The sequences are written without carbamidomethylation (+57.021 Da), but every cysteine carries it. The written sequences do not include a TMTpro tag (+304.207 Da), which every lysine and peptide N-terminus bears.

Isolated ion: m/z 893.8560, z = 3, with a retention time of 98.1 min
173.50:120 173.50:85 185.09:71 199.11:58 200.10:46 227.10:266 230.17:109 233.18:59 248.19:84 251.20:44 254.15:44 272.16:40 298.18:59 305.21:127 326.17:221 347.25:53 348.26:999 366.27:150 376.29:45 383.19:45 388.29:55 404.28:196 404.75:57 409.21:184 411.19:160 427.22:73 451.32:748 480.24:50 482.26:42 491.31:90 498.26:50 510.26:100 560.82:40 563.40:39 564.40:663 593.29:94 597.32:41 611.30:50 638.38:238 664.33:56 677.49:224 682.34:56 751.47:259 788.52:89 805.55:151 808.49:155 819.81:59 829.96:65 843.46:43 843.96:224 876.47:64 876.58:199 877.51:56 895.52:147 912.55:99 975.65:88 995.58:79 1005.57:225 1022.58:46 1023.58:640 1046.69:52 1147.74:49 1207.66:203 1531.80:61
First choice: VSFLGSQPSPEVTAVAQLLK (99%)
Mass error: -1.6 ppm
Intensity explained: 65%
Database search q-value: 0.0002
Taxon: Rattus norvegicus
Neutral mass: 2678.546 Da
Peaks accounted for: [(185.09, "int(PS)"), (199.11, "int(PE-CO)"), (200.10, "int(AQ)"), (227.10, "int(PE)"), (254.15, "int(VTA-H2O)"), (272.16, "int(VTA)"), (305.21, "intact tag"), (326.17, "int(PEV)"), (376.29, "a1"), (404.28, "b1"), (411.19, "int(PSPE)"), (427.22, "int(PEVT)"), (451.32, "y1"), (491.31, "b2"), (498.26, "int(PEVTA)"), (510.26, "int(PSPEV)"), (564.40, "y2"), (597.32, "int(PEVTAV)"), (611.30, "int(PSPEVT)"), (638.38, "b3"), (677.49, "y3"), (751.47, "b4"), (788.52, "y4-NH3"), (805.55, "y4"), (808.49, "b5"), (876.58, "y5"), (877.51, "b6-H2O"), (895.52, "b6"), (975.65, "y6"), (995.58, "a7"), (1005.57, "b7-H2O"), (1023.58, "b7"), (1046.69, "y7"), (1147.74, "y8"), (1207.66, "b9")]

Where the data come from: Organism of origin: Rattus norvegicus. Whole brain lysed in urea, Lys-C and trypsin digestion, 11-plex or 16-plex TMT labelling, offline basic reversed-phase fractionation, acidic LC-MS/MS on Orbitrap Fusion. Digest: trypsin. Acquisition details: instrument Orbitrap Fusion, fragmentation HCD.